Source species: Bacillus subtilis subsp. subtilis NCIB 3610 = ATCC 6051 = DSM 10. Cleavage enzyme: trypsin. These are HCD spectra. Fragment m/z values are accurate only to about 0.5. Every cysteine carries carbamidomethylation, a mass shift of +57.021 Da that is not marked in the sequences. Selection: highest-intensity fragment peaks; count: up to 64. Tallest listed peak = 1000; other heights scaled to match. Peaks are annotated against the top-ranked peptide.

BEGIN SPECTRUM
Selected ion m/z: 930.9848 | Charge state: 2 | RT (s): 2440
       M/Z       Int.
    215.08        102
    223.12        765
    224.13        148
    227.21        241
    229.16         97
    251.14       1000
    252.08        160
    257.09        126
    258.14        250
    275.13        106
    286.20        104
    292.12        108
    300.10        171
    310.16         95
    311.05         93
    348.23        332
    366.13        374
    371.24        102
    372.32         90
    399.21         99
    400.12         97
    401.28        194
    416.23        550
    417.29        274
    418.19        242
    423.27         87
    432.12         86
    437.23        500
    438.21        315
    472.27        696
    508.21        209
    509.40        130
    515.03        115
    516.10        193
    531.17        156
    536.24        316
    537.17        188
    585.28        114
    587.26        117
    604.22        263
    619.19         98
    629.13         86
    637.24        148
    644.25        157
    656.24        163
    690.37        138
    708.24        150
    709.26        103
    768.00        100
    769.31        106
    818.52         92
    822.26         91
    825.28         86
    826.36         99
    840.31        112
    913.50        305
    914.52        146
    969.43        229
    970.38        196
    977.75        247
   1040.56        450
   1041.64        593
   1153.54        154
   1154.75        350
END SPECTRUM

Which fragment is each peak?
825.28 -> y7, 969.43 -> y9, 1040.56 -> y10, 1153.54 -> y11, 251.14 -> b2, 366.13 -> b3, 536.24 -> b5, 637.24 -> b6, 708.24 -> b7, 348.23 -> b3-H2O, 690.37 -> b7-H2O, 223.12 -> a2, 508.21 -> a5, 437.23 -> y3 or b4

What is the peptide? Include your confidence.
HLDAVTAIAGSGPAYVYR
Confidence in the match: confident

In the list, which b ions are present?
b2, b3, b5, b6 and b7.

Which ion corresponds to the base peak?
The peak at m/z 251.14 is assigned to b2, which represents the first 2 residues (HL), charge 1+.

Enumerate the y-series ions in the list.
y7, y9, y10 and y11.